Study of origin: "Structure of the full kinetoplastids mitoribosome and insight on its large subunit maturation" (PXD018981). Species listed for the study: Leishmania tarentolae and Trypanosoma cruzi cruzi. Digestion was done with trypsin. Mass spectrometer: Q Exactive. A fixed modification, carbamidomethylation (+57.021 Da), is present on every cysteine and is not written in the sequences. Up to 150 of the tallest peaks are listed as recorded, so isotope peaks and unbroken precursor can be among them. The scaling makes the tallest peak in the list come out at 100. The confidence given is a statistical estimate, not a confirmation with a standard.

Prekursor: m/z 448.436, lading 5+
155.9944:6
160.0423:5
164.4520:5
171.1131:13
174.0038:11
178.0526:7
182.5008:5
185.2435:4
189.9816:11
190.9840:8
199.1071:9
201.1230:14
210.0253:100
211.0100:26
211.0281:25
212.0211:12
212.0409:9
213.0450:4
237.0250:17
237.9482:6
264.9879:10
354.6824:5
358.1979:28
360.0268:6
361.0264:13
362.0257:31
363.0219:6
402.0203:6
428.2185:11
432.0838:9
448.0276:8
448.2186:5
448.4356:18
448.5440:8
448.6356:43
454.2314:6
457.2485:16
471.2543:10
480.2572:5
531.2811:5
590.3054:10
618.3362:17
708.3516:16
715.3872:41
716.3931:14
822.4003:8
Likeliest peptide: DLKNPMRPPEFPTPWERK (toss-up)
Peaks accounted for: 201.1230 a2, 358.1979 y5(2+), 448.4356 precursor(5+), 448.6356 precursor(5+)+i, 454.2314 b4-17, 457.2485 y7(2+), 471.2543 b4, 480.2572 RPPE internal, 618.3362 y4, 708.3516 PMRPPE internal, 715.3872 y5, 716.3931 y5+i